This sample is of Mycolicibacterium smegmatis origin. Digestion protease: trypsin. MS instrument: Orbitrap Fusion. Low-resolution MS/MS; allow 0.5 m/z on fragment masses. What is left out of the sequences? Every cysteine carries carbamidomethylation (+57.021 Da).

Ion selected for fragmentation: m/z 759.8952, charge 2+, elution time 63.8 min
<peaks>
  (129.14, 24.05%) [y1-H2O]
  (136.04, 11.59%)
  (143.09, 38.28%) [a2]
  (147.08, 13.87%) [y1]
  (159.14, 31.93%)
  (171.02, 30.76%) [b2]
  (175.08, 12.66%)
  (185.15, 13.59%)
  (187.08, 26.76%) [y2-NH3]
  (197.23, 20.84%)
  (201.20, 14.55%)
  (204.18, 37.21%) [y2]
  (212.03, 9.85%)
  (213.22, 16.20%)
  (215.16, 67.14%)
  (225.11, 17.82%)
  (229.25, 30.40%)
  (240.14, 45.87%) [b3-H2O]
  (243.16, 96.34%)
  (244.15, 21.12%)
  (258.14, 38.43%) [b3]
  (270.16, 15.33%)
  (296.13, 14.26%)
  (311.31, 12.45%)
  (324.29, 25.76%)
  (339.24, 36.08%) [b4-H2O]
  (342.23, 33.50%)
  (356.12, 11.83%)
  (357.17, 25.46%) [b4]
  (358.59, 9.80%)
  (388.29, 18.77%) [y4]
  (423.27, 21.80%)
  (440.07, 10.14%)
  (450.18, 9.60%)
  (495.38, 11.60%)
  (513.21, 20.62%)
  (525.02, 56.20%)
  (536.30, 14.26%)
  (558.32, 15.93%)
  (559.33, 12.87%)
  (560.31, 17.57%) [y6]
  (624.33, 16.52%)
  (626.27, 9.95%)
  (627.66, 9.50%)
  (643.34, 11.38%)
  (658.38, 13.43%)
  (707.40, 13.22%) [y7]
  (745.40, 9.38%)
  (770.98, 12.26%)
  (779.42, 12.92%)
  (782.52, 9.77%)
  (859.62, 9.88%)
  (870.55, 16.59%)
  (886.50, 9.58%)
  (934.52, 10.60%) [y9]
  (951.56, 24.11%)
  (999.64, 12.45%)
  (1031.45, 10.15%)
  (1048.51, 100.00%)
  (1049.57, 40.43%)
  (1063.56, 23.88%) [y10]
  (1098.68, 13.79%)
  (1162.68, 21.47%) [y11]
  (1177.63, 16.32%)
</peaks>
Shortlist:
1. AVSVVENLM(ox)GDALGK [high]
Elemental formula: C64H111N17O23S; Intensity explained: 29%; Bond coverage: 10 of 14; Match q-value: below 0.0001; Source protein: PgPepO oligopeptidase Metallo peptidase MEROPS family M13 (MSMEI_0227, I7FCS2); Taxon: Mycolicibacterium smegmatis